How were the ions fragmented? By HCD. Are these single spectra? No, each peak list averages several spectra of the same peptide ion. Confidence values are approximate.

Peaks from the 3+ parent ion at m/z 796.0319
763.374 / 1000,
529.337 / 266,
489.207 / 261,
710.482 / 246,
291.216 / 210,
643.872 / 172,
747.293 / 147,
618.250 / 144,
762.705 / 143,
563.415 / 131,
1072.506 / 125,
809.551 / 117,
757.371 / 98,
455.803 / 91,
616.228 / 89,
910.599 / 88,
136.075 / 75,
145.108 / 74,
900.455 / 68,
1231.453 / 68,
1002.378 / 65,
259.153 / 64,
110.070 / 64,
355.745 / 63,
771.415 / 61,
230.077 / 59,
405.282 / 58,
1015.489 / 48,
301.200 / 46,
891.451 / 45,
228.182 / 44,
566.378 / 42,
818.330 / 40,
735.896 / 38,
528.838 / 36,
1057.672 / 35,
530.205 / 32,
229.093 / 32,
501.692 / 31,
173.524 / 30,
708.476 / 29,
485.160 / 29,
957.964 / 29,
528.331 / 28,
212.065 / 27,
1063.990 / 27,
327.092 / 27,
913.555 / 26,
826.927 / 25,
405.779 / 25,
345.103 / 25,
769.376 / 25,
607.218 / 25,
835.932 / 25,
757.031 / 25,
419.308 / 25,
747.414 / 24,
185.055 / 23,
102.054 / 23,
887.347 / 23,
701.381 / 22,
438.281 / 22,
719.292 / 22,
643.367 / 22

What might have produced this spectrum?
(+144.10)-NDDEEAS(+79.97)DGGDFTVFK(+144.10)K(+144.10), secure, 99%

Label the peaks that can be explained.
763.374 [precursor-98(3+)]; 529.337 [y6(2+)]; 489.207 [b3]; 710.482 [y3]; 291.216 [y1]; 643.872 [y9(2+)]; 747.293 [b5]; 618.250 [b4]; 563.415 [y2]; 809.551 [y4]; 455.803 [y5(2+)]; 910.599 [y5]; 145.108 [whole tag]; 900.455 [y14-98(2+)]; 1231.453 [b11-98]; 1002.378 [b8-98]; 259.153 [b1]; 355.745 [y3(2+)]; 771.415 [y12-98(2+)]; 230.077 [internal DGG]; 405.282 [y4(2+)]; 1015.489 [y16-98(2+)]; 818.330 [b6]; 735.896 [y11-98(2+)]; 1057.672 [y6]; 957.964 [y15-98(2+)]; 405.779 [y4(2+) isotope]; 345.103 [internal DGGD]; 835.932 [y13-98(2+)]; 102.054 [imm E]; 887.347 [b7-98]; 701.381 [y10(2+)]; 719.292 [a5]

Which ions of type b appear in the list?
b1, b3, b4, b5 and b6.